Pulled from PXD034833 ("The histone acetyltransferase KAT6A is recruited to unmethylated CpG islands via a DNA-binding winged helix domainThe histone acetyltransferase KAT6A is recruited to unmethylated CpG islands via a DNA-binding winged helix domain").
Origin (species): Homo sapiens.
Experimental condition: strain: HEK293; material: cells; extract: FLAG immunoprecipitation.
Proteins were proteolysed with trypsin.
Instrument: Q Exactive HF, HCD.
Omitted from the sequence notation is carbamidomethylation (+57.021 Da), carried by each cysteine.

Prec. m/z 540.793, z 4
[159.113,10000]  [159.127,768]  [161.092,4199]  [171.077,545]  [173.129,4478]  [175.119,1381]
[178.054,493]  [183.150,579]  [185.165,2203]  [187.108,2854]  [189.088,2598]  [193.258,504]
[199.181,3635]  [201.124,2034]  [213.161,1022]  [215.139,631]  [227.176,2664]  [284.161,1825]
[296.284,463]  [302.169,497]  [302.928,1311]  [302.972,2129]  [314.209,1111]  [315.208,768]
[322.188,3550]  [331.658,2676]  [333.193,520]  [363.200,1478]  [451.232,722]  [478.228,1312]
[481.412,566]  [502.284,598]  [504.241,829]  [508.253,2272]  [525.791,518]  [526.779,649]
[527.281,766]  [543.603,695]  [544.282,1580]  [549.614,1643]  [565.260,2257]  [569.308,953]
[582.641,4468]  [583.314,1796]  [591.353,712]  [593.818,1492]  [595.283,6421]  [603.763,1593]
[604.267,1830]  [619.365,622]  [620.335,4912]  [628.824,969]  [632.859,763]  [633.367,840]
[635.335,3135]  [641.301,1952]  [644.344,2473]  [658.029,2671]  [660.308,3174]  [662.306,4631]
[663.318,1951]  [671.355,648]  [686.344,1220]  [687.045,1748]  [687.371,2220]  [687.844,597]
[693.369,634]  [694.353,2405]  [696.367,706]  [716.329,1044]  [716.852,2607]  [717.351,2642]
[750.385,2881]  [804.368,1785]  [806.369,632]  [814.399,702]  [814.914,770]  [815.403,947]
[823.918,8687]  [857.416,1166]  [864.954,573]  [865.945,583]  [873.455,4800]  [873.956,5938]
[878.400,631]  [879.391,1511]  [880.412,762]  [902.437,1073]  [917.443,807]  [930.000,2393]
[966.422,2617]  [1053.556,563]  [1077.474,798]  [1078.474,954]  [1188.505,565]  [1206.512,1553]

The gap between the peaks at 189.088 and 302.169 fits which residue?
The observed gap, 113.081, agrees with the residue mass of leucine or isoleucine (L/I), 113.084.

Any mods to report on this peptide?
No reportable modification.

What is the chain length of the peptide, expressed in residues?
Peptide length = 18 residues.

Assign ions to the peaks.
175.12 -> y(1), 322.19 -> y(2), 451.23 -> y(3), 508.25 -> y(4), 595.28 -> y(5), 694.35 -> y(6), 857.42 -> y(7), 628.82 -> y(10)²⁺, 686.34 -> y(11)²⁺, 750.39 -> y(12)²⁺, 823.92 -> y(13)²⁺, 549.61 -> y(13)³⁺, 873.46 -> y(14)²⁺, 582.64 -> y(14)³⁺, 930.00 -> y(15)²⁺, 620.34 -> y(15)³⁺, 658.03 -> y(16)³⁺, 687.05 -> y(17)³⁺, 189.09 -> b(2), 302.17 -> b(3), 814.91 -> y(13)-H2O²⁺, 815.40 -> y(13)-NH3²⁺, 171.08 -> b(2)-H2O, 284.16 -> b(3)-H2O, 161.09 -> a(2), 314.21 -> SIL internal, 873.96 -> y(14)²⁺ 13C

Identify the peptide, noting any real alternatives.
TSILVFKDRDKYVSGEFR
Confidence: very high, 99%
Probable co-eluting peptide: SVILECLYHQNDK, 3+, precursor 540.27. Ions: 187.11 -> b(2), 504.24 -> y(4), 641.30 -> y(5), 804.37 -> y(6), 1077.47 -> y(8)